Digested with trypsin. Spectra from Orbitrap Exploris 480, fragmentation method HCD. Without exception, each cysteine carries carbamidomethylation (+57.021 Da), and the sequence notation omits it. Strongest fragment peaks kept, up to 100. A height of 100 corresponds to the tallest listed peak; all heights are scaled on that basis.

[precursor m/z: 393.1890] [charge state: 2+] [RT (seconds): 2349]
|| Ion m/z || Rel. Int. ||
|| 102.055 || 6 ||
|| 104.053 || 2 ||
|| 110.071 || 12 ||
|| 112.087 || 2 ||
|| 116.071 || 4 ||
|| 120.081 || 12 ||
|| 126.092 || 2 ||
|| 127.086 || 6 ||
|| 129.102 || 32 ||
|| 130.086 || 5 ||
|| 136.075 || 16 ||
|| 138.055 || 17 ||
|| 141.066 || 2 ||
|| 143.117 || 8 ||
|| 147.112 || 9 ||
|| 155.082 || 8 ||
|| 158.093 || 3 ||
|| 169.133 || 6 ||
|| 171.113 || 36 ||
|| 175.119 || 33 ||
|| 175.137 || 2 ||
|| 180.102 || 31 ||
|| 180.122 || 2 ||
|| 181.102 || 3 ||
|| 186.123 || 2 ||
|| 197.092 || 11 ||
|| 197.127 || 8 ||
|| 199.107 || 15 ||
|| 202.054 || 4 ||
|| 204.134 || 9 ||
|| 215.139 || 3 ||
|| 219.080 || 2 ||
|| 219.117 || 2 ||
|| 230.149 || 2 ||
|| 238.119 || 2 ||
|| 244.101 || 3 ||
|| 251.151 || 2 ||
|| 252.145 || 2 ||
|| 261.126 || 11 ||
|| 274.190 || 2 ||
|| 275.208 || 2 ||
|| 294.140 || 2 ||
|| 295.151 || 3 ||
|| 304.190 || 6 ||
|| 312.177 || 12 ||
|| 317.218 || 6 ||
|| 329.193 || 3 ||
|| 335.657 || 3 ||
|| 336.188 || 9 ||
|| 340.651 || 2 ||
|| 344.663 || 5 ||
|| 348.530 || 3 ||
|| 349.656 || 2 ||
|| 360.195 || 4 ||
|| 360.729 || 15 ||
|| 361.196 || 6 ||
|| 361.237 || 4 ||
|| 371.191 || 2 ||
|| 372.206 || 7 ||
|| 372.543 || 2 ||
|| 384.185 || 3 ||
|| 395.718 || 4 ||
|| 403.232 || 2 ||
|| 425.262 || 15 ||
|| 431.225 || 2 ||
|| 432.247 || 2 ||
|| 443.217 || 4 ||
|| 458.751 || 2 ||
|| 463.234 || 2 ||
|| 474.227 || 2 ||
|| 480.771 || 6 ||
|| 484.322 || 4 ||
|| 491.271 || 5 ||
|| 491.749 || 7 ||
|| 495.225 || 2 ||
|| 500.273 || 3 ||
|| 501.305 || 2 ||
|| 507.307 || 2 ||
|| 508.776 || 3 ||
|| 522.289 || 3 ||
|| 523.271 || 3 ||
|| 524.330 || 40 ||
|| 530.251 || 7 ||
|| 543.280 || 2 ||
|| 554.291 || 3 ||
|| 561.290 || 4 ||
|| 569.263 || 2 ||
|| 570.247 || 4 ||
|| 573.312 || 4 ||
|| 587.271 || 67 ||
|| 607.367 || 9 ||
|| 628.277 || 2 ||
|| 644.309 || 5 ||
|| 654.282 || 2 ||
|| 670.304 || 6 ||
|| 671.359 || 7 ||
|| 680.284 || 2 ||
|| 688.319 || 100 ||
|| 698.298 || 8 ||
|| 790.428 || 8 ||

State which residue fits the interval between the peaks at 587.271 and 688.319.
The difference is 101.048, which corresponds to threonine (T), residue mass 101.048.

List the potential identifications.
{"PTGSMHR": "almost certain"}

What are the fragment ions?
mz,ion
104.05,immonium M
110.07,immonium H
112.09,immonium R-17
158.09,y1-17
171.11,a2
175.12,y1
199.11,b2
219.08,int. SM
238.12,b3-18
294.14,y5^2+
295.15,y2-17
312.18,y2
335.66,y6-18^2+
344.66,y6^2+
384.19,precursor-18^2+
443.22,y3
530.25,y4
569.26,y5-18
570.25,y5-17
587.27,y5
670.30,y6-18
688.32,y6